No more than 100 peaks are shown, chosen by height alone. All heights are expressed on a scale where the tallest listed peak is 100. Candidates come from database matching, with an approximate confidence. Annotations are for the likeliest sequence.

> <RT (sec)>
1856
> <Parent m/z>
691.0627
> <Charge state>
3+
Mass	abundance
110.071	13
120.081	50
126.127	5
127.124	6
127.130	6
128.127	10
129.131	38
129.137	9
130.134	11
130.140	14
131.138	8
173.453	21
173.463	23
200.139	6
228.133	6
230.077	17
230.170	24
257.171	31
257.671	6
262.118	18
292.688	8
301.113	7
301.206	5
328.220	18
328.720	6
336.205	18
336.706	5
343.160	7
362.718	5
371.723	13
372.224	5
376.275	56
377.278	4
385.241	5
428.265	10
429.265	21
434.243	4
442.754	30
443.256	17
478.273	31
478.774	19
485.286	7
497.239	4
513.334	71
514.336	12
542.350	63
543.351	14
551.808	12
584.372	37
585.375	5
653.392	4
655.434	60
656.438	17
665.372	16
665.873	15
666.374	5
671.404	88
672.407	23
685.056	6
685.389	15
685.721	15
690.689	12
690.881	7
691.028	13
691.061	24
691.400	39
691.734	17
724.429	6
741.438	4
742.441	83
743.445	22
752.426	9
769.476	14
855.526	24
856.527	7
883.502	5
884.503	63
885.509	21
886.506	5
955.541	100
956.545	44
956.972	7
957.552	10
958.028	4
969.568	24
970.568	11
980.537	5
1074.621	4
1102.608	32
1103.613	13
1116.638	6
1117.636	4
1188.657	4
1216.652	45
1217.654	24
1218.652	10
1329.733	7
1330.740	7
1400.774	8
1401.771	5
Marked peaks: 955.541 [b7]; 671.404 [y4]; 742.441 [y5]; 513.334 [y2]; 542.350 [b3]; 884.503 [b6]; 655.434 [b4]; 376.275 [y1]; 120.081 [immonium F]; 1216.652 [b9]; 956.545 [b7 13C]; 691.400 [p³⁺ 13C]; 129.131 [reporter]; 584.372 [y3]; 1102.608 [b8]; 257.171 [y2²⁺]; 230.170 [cleaved tag]; 855.526 [y6]; 1217.654 [b9 13C]; 691.061 [p³⁺]; 969.568 [y7]; 672.407 [y4 13C]; 743.445 [y5 13C]; 429.265 [b2]; 885.509 [b6 13C]; 262.118 [int. FN]; 336.205 [y4²⁺]; 691.734 [p³⁺ 13C2]; 656.438 [b4 13C]; 230.077 [int. ND]; 685.389 [p-NH3³⁺]; 685.721 [p-NH3³⁺ 13C]; 130.140 [reporter]; 769.476 [b5]; 543.351 [b3 13C]; 110.071 [immonium H]; 371.723 [y5²⁺]; 1103.613 [b8 13C]; 514.336 [y2 13C]; 130.134 [reporter]; 970.568 [y7 13C]; 1218.652 [b9 13C2]; 428.265 [y6²⁺]; 957.552 [b7 13C2]; 128.127 [reporter]; 129.137 [reporter]; 131.138 [reporter]; 1400.774 [b11]; 292.688 [y3²⁺]; 856.527 [y6 13C]; 485.286 [y7²⁺]; 301.113 [int. NDA]; 1330.740 [b10 13C]; 1329.733 [b10]; 343.160 [int. IND]; 724.429 [y5-H2O]; 127.124 [reporter]; 228.133 [int. IN]; 1116.638 [y8]; 200.139 [int. IN-CO]; 257.671 [y2²⁺ 13C]; 685.056 [p-H2O³⁺]; 127.130 [reporter]; 585.375 [y3 13C]; 336.706 [y4²⁺ 13C]; 1401.771 [b11 13C]; 886.506 [b6 13C2]; 301.206 [b1]; 126.127 [reporter]; 372.224 [y5²⁺ 13C]; 362.718 [y5-H2O²⁺]; 1117.636 [y8 13C]; 653.392 [y4-H2O]; 377.278 [y1 13C]; 1188.657 [a9]
Top candidate: [+229.1629]-AQIINDAFNLASAHK[+229.1629]
Probability correct: 0.99
Runners-up: none
Modifications: a TMT 6/10/11-plex tag on the N-terminus and a TMT 6/10/11-plex tag on K15
Chemical formula: C87[13C]8H153N23[15N]2O26
Explained intensity: 84%
Bonds covered: 14 of 14
From protein: Aminopeptidase N (ANPEP, P15144)
Protein positions: 659-673

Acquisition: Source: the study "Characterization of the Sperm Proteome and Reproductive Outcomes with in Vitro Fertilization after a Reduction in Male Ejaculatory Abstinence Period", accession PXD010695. Species: Homo sapiens. Experimental condition: material: sperm from semen; clinical group: normal. enzyme=trypsin. Fragmentation was carried out by HCD, with Orbitrap Fusion as the instrument.